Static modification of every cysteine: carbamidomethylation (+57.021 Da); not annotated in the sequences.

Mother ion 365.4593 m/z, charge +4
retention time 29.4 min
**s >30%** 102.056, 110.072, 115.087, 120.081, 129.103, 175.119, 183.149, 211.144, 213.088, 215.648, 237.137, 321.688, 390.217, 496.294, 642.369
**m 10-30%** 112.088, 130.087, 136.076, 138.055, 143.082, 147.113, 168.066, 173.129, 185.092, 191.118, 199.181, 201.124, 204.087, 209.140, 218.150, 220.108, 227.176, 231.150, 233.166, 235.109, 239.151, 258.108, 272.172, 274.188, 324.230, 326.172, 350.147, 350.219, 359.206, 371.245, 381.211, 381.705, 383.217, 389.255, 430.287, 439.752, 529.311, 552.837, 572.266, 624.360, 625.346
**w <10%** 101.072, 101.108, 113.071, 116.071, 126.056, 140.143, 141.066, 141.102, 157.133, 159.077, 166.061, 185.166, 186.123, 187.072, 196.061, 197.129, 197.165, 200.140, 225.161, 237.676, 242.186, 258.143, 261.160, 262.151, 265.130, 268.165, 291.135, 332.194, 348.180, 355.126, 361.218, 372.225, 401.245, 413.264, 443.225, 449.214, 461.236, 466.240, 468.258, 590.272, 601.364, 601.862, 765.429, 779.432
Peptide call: AADPIIVHPDVRR
Probability: 99%
Modified residues: none | Precursor mass error: -1.5 ppm | Intensity explained: 45% | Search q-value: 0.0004 | Observed mass: 1457.808 Da | Order taken from the database: P9-D10, V11-R12
Ions assigned: 110.072 H immonium, 112.088 R-NH3 immonium, 115.087 a2, 143.082 b2, 175.119 y1, 215.648 y3²⁺, 258.108 b3, 321.688 y5²⁺, 324.230 int(PII), 326.172 int(DPI), 350.147 int(HPD), 350.219 int(IVH), 381.211 y6-H2O²⁺, 381.705 y6-NH3²⁺, 390.217 y6²⁺, 401.245 y10³⁺, 413.264 y3-NH3, 430.287 y3, 439.752 y7²⁺, 449.214 int(VHPD), 468.258 int(PDVR), 496.294 y8²⁺, 552.837 y9²⁺, 601.364 y10²⁺, 601.862 y10²⁺+i, 624.360 y5-H2O, 625.346 y5-NH3, 642.369 y5, 779.432 y6

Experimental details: Proteins were cut into peptides with trypsin. MS instrument: Q Exactive HF | fragmentation: HCD.